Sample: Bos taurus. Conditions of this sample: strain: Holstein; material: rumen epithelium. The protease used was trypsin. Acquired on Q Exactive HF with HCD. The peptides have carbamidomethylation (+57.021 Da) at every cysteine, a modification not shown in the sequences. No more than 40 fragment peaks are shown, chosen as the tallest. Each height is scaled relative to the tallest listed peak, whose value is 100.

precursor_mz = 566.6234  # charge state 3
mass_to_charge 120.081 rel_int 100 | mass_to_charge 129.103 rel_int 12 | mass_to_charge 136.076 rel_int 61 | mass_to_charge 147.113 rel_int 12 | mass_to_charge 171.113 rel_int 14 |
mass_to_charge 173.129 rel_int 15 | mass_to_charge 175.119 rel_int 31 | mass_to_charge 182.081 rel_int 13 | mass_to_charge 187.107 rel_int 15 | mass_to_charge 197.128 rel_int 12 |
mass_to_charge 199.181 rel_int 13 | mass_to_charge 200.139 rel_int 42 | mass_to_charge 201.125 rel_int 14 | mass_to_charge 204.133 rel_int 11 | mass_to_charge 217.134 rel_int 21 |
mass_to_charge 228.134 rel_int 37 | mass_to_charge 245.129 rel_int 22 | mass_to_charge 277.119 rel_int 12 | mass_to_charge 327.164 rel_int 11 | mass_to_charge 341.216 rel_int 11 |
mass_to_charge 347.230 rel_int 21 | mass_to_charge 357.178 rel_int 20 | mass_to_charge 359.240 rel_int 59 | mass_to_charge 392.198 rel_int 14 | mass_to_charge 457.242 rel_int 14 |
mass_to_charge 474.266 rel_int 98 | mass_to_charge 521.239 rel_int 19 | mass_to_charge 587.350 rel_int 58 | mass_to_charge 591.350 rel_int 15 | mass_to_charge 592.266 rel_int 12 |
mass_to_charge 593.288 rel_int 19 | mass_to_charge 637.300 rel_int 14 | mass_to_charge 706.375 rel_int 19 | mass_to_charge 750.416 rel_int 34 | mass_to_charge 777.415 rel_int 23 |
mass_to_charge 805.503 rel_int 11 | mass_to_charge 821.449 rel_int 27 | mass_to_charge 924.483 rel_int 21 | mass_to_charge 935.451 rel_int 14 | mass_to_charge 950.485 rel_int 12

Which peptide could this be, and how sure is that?
NLEPFFEAYIN[Deamidated]ALR
How sure: confident, 99%

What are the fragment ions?
120.08 = F immonium | 136.08 = Y immonium | 175.12 = y(1) | 200.14 = a(2) | 217.13 = PF-CO internal | 228.13 = b(2) | 245.13 = PF internal | 277.12 = FE internal | 357.18 = b(3) | 359.24 = y(3) | 392.20 = PFF internal | 457.24 = y(4)-NH3 | 474.27 = y(4) | 521.24 = EPFF internal | 587.35 = y(5) | 750.42 = y(6) | 821.45 = y(7) | 950.49 = y(8)

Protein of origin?
KRT4 protein (KRT4, A4IFP2), residues 193 to 206.

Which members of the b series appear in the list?
b2 and b3.